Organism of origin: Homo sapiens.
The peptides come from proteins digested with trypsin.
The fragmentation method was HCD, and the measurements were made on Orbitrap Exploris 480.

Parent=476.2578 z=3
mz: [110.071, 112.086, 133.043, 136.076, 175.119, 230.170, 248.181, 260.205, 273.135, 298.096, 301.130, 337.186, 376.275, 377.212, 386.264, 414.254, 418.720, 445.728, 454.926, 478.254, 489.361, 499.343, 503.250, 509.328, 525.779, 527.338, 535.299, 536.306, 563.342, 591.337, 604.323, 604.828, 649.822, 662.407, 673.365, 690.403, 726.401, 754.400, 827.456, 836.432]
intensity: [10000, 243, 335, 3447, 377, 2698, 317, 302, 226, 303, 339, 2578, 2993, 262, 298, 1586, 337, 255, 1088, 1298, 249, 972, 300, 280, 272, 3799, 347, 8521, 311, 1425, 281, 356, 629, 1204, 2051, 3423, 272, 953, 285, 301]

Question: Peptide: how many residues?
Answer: The peptide is 7 residues long.

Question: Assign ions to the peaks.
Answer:
mz,ion
110.071,imm H
133.043,imm C(cam)
136.076,imm Y
230.170,cleaved tag
273.135,internal-YH-CO
298.096,internal-HC(+57.02)
301.130,internal-YH
337.186,y3++
376.275,y1+
414.254,b2-CH4SO+
418.720,y4++
454.926,p-CH4SO+++
478.254,b2+
525.779,y6++
527.338,b3-CH4SO+
536.306,y2+
563.342,a3+
591.337,b3+
673.365,y3+
690.403,b4-CH4SO+
726.401,a4+
754.400,b4+
827.456,b5-CH4SO+
836.432,y4+

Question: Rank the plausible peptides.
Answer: (+229.16)-M(+15.99)TLYHC(+57.02)K(+229.16) 99%

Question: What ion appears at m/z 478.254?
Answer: The signal at m/z 478.254 corresponds to b2+, namely the first 2 residues (MT), charge 1+.

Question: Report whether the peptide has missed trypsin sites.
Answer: Count: 0.

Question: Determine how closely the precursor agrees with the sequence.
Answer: The calculated m/z comes out at 476.2578, for an error of +0.1 ppm.